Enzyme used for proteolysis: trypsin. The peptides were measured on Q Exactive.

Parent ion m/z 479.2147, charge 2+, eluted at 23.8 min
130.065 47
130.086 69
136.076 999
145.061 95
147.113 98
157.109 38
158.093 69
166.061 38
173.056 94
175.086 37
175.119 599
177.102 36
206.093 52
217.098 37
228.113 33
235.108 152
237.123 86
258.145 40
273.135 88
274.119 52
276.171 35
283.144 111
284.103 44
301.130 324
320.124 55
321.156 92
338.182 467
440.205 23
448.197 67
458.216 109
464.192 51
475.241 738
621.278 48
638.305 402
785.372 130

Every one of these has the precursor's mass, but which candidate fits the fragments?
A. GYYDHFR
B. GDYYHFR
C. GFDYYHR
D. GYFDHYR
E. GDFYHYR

Candidate E: GDFYHYR. In terms of matched b and y ions, the counts are 1 for A, 3 for B, 4 for C, 3 for D and 7 for E.

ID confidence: 99%
Ions assigned: 136.076 = immonium Y | 145.061 = a2 | 157.109 = y1-H2O | 158.093 = y1-NH3 | 173.056 = b2 | 175.119 = y1 | 273.135 = internal YH-CO | 301.130 = internal YH | 320.124 = b3 | 321.156 = y2-NH3 | 338.182 = y2 | 448.197 = internal FYH | 458.216 = y3-NH3 | 464.192 = internal YHY | 475.241 = y3 | 621.278 = y4-NH3 | 638.305 = y4 | 785.372 = y5